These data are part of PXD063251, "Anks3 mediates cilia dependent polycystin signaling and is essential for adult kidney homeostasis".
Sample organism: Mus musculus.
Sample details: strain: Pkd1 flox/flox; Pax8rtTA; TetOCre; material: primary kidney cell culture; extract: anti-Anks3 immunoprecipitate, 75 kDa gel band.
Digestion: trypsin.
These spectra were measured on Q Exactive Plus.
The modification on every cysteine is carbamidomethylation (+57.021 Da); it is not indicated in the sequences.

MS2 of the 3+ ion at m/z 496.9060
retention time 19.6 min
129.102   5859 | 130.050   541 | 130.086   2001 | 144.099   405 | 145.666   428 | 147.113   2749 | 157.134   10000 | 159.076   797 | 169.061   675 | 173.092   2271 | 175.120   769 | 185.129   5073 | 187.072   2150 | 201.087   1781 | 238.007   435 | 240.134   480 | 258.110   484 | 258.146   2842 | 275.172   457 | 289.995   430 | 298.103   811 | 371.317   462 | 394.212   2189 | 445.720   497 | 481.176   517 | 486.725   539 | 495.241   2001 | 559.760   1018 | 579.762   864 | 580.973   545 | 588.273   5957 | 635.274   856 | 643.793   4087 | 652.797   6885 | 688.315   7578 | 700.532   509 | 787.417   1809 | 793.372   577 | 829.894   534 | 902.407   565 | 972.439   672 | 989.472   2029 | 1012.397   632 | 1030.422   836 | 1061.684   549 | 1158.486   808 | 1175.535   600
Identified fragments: 129.102 y1-H2O, 130.086 y1-NH3, 147.113 y1, 157.134 a2, 159.076 EG-CO internal, 169.061 EG-H2O internal, 173.092 AE-CO internal, 185.129 b2, 187.072 EG internal, 201.087 AE internal, 258.110 AEG internal, 258.146 y2-NH3, 275.172 y2, 394.212 y6 2+, 486.725 b9 2+, 495.241 y8 2+, 559.760 y9 2+, 579.762 y10-NH3 2+, 588.273 y10 2+, 643.793 y11-H2O 2+, 652.797 y11 2+, 688.315 y12 2+, 787.417 y6, 972.439 b9, 989.472 y8, 1175.535 y10
Proposed sequence: LAEGESDNRNQQK
Confidence in the match: almost certain
Modified residues: none | Calculated mass: 1487.6964 Da | Mass error: -0.2 ppm | Explained intensity: 86% | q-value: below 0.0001 | Source protein: Metastasis-associated protein MTA2 (Mta2, Q9R190) | Protein's organism: Mus musculus | Precursor neutral mass: 1487.696 Da | Residues whose order the peaks leave open: S6-D7, N8-R9, N10-Q11